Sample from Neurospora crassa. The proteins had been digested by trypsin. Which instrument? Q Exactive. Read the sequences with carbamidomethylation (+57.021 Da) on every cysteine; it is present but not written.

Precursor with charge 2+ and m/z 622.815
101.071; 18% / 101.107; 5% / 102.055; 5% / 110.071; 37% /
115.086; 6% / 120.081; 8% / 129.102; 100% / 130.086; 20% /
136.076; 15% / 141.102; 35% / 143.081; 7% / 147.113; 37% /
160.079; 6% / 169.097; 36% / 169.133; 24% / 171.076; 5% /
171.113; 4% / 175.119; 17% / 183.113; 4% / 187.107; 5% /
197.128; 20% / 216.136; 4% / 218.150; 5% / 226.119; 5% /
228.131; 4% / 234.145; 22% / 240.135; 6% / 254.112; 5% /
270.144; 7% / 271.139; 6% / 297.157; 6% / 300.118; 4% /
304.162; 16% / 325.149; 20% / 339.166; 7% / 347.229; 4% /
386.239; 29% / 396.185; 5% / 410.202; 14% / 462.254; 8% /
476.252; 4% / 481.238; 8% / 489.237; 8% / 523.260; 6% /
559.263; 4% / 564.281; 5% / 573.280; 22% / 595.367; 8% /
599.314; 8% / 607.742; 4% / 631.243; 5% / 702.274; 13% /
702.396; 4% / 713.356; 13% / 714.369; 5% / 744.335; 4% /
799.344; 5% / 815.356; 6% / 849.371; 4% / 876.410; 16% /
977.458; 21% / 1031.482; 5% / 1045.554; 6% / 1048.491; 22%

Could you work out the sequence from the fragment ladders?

Precursor neutral mass is 1243.615 Da (m/z 622.815, charge state 2+).

y ions in order from the C-terminus, measured from water plus a proton (19.018):
y1 147.113: +128.095 = K
y2 234.145: +87.032 = S
y3 347.229: +113.084 = L/I
y4 462.254: +115.025 = D
y5 599.314: +137.060 = H
y6 713.356: +114.042 = N
y7 876.410: +163.054 = Y
y8 977.458: +101.048 = T
y9 1048.491: +71.033 = A
Subtracting the last y ion from MH+: 196.13 = possibly P + V (order not shown)

That gives [196.13]ATYNHDLSK; these steps do not settle the rest. Mass does not tell L from I, so L stands for either.

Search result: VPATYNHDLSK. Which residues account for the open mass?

196.13: VP, 196.121 by calculation
Total: 1243.620 Da calculated, 1243.615 Da from the precursor.

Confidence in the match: 99%
What each peak is: 101.107 is immonium K; 110.071 is immonium H; 129.102 is y1-18; 130.086 is y1-17; 136.076 is immonium Y; 147.113 is y1; 169.133 is a2; 197.128 is b2; 216.136 is y2-18; 234.145 is y2; 270.144 is PAT internal; 347.229 is y3; 462.254 is y4; 489.237 is y8^2; 564.281 is y10-18^2; 573.280 is y10^2; 599.314 is y5; 713.356 is y6; 876.410 is y7; 977.458 is y8; 1031.482 is y9-17; 1048.491 is y9